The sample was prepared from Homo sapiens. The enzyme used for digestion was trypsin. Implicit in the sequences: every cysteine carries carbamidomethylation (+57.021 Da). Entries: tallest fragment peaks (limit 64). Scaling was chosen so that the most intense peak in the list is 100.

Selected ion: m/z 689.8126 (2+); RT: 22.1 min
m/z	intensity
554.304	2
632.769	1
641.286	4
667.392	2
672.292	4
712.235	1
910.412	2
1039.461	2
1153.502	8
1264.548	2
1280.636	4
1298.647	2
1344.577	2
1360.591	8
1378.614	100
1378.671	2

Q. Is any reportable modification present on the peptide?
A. Yes, namely phosphorylation on Y5.

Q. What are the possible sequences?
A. PQNEY(ph)IELHR
Estimated probability: 0.99
Competing matches: none found

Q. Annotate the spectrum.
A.
554.304,y4
632.769,y9-17^2
641.286,y9^2
667.392,y5
712.235,b5
910.412,y6
1039.461,y7
1153.502,y8
1264.548,y9-17
1378.614,p

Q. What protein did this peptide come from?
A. Ribosome biogenesis protein NSA2 homolog (NSA2, O95478), residues 2 to 11.

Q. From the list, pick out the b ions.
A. b5.

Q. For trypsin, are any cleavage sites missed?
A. The peptide contains none.